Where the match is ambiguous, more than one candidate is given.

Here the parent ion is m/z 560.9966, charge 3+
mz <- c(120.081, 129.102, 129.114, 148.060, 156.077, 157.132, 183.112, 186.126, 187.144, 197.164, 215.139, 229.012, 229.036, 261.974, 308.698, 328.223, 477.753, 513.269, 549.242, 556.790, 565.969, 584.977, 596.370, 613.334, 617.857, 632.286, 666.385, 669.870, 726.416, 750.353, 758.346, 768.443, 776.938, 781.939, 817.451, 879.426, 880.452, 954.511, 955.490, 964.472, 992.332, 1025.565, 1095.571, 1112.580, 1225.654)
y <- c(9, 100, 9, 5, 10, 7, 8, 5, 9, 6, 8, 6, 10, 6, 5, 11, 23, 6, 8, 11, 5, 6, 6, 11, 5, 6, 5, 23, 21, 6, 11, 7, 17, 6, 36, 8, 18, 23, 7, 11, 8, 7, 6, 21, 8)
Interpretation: KTILISAHGNSSRALL
Confidence in the match: 99%
Calculated monoisotopic mass: 1679.9683 Da; Precursor mass error: -0.2 ppm; Bond coverage: 8 of 15; Measured neutral mass: 1679.968 Da
Annotated peaks: y8 at 817.451 | y9 at 954.511 | y9^2 at 477.753 | y10 at 1025.565 | y10^2 at 513.269 | y11 at 1112.580 | y11^2 at 556.790 | y12 at 1225.654 | y12^2 at 613.334 | y13^2 at 669.870 | y14^2 at 726.416 | y15^2 at 776.938 | y11-NH3 at 1095.571 | y15-NH3^2 at 768.443 | internal-TI-CO at 187.144 | internal-TI at 215.139 | internal-TIL at 328.223 | Imm-R at 129.114

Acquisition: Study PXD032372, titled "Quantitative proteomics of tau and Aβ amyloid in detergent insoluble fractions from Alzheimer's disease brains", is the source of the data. This sample is of Homo sapiens origin. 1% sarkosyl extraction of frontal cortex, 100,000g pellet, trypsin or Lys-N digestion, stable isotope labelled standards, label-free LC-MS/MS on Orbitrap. Experimental condition: material: frontal cortex; clinical group: Alzheimer's disease. Proteolytic enzyme: Lys-N. The peptide ions were fragmented by HCD; the mass spectrometer was Orbitrap Eclipse.